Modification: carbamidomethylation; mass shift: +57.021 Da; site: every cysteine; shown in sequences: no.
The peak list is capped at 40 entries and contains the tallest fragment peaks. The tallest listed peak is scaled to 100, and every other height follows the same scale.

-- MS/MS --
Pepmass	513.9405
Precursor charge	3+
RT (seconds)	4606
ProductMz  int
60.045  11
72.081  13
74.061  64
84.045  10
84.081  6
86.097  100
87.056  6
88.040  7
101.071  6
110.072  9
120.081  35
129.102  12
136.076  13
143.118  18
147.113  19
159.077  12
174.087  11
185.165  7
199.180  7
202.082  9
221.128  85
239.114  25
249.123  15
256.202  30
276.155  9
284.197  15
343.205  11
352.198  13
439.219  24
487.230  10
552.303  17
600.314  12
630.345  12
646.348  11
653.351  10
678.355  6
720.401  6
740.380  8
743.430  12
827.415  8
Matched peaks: y1 +K (147.113), y1++ (74.061), y2 +E (276.155), y3 +Y (439.219), y4 +L (552.303), y5 +T (653.351), y6 +S (740.380), y7 +S (827.415), y11++ (646.348), b2 +TF (249.123), b4 +TH (487.230), b5 +L (600.314), y1-H2O (129.102), a2 (221.128), internal-TH (239.114), internal-THL (352.198), immonium S (60.045), immonium E-H2O (84.045), immonium K-NH3 (84.081), immonium L/I (86.097), immonium H (110.072), immonium F (120.081), immonium Y (136.076)
Hits:
- TFTHLLSSTLYEK | confident
Calculated monoisotopic mass: 1538.7981 Da
Matched intensity: 74%
Backbone bonds with an ion: 10 of 12
Source protein: Proteasome subunit beta (CNAG_00385, J9VEP5)
Protein positions: 86-98
Species: Cryptococcus neoformans
Observed mass: 1538.800 Da
Residues the ladder does not order: T1-F2, T3-H4

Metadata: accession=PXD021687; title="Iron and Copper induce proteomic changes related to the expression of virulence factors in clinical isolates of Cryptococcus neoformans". Biological source: Cryptococcus neoformans VNI. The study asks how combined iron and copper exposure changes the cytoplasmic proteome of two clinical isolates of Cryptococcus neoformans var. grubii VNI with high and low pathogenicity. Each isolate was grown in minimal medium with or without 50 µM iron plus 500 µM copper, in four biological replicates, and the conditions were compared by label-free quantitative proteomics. Sample details: strain: clinical isolate 2807 (VNI); material: cytoplasmic protein extract of yeast cells; medium: minimal medium. Protease: trypsin. Acquired on Q Exactive HF.